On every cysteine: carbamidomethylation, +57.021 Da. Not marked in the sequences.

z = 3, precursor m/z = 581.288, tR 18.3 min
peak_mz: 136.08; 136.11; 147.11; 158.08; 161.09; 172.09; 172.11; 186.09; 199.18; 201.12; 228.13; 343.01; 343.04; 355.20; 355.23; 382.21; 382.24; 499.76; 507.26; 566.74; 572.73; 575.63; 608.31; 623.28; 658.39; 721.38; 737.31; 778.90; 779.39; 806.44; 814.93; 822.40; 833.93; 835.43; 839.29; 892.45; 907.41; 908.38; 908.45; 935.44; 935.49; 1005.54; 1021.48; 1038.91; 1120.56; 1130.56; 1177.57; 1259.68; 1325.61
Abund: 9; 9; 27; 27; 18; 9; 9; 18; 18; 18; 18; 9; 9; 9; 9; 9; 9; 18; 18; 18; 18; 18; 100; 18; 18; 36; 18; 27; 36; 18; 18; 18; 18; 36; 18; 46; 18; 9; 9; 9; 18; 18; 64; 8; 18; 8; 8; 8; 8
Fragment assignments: 147.11 y1, 186.09 b2, 228.13 int. LGG, 507.26 y4, 608.31 y5, 721.38 y6, 737.31 b7, 778.90 y15^2, 835.43 y8, 892.45 y9, 907.41 b9, 1005.54 y10, 1021.48 b11, 1120.56 y11
First choice: NAEGHIDLGGGLTMTQK
Estimated probability: 99%
Runners-up: nothing close
PTMs: none | Formula: C72H120N22O26S | Theoretical neutral mass: 1740.8465 Da | Intensity explained: 48% | Cleavages seen: 9 of 16 | Precursor neutral mass: 1740.842 Da | Order taken from the database: N1-A2, E3-I6, M14-Q16

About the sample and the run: Sample details: organism: Schwanniomyces etchellsii; strain: CECT 11406; material: yeast cells. Protease used: trypsin. Instrument | TripleTOF 6600+.